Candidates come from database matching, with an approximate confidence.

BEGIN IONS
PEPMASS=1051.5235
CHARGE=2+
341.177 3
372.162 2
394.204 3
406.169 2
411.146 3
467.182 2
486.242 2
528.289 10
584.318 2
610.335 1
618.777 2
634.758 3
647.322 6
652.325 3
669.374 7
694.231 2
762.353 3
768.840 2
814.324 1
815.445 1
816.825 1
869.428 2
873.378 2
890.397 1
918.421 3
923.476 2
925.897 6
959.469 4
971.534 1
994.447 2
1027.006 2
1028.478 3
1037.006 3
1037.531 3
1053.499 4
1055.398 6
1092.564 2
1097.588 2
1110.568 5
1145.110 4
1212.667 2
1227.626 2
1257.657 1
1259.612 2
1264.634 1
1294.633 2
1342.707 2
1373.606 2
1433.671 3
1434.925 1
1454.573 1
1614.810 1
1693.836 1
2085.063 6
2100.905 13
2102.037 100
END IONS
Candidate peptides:
* ALSHFLSSQQLENASWQR, probability 0.90
Chemical formula: C92H140N28O29; Bond coverage: 7 of 17; Protein match: LLGL scribble cell polarity complex component 2 (Llgl2, Q3TJ91); Species: Mus musculus
Peak identities:
486.242 b9^2
647.322 y5
669.374 b6
873.378 y7-NH3
890.397 y7
959.469 y16^2
1259.612 y10
1433.671 y12
1693.836 y14
2102.037 precursor

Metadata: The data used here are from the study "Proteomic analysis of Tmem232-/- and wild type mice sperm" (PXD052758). organism=Mus musculus. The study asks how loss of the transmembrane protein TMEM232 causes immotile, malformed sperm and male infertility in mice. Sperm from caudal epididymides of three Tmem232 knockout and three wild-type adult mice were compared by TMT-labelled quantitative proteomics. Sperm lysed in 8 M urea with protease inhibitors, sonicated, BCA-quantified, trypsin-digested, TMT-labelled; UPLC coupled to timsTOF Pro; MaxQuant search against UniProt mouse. The proteins were cleaved with trypsin. Run on timsTOF Pro. The software merged each recognised isotope cluster into one peak at charge 1.